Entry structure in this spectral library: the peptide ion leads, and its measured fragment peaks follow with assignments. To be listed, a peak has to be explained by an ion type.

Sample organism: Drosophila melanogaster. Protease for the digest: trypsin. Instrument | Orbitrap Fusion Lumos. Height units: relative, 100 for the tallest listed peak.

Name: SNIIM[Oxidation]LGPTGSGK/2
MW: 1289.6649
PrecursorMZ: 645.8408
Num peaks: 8
202.082 89 b(2)
315.165 50 b(3)
546.283 25 y(6)
603.308 76 y(7)
716.398 63 y(8)
799.429 25 y(9)-CH4SO
863.428 100 y(9)
976.515 89 y(10)
Confidence: firm, 99%

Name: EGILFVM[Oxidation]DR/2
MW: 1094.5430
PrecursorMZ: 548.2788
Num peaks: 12
169.060 7 b(2)-H2O
175.116 6 y(1)
187.071 11 b(2)
300.155 15 b(3)
395.225 9 b(4)-H2O
398.702 6 y(6)(2+)
437.183 11 y(3)
472.248 10 y(4)-CH4SO
536.250 47 y(4)
619.316 27 y(5)-CH4SO
683.319 100 y(5)
796.399 76 y(6)
Confidence: firm, 99%

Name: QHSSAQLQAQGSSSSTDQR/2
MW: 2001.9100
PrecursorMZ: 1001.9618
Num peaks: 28
248.112 4 b(2)-H2O
249.098 7 b(2)-NH3
266.125 8 b(2)
303.177 21 y(2)
622.261 9 b(6)-NH3
639.282 5 b(6)
735.349 8 b(7)-NH3
752.370 6 b(7)
780.355 5 y(7)
863.407 7 b(8)-NH3
867.390 5 y(8)
880.428 5 b(8)
924.400 19 y(9)
934.438 5 b(9)-NH3
937.934 4 y(18)(2+)
951.460 5 b(9)
1052.452 11 y(10)
1062.484 6 b(10)-NH3
1123.492 23 y(11)
1251.548 22 y(12)
1364.638 16 y(13)
1492.701 11 y(14)
1650.784 8 y(16)
1682.722 7 b(17)-H2O
1683.714 16 b(17)-NH3
1700.754 4 b(17)
1737.780 31 y(17)
2002.911 100 parent
Confidence: firm, 99%